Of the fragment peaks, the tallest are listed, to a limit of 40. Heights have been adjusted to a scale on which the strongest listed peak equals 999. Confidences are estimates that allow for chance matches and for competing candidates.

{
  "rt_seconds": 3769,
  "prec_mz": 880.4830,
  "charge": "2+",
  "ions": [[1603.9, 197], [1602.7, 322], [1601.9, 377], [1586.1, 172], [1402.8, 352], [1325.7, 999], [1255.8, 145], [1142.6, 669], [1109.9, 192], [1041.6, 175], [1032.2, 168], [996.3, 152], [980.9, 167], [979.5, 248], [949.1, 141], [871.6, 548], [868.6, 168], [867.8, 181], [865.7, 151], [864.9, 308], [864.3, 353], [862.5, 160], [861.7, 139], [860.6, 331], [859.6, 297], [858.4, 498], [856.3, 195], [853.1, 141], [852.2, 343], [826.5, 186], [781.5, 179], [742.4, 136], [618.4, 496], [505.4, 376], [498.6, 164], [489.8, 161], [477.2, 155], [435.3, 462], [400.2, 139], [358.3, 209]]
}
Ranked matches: {"(tmt)-GAFIYNTLTDFIR": "firm"}
PTMs: a TMT 6/10/11-plex tag on the N-terminus; Molecular formula: C80[13C]4H127N18[15N]O22; Calculated mass: 1758.9508 Da; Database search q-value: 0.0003; Protein match: Threonine--tRNA ligase 2, cytoplasmic (TARS3, A2RTX5); Protein positions: 428-440; Organism: Homo sapiens; Precursor neutral mass: 1758.951 Da
Annotated peaks:
- 358.3: b2
- 435.3: y3
- 477.2: a3
- 505.4: b3
- 618.4: b4
- 781.5: b5
- 871.6: p-H2O 2+
- 979.5: y8
- 1142.6: y9
- 1255.8: y10
- 1325.7: b10
- 1402.8: y11

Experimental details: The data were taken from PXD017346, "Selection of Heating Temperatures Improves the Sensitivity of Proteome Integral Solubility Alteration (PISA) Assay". The specimen is from Homo sapiens. The sample: material: cell line lysate. The enzyme used for digestion was trypsin. Mass spectrometer Orbitrap Fusion, fragmentation CID. Fragment masses are of low resolution, good to about 0.5 m/z.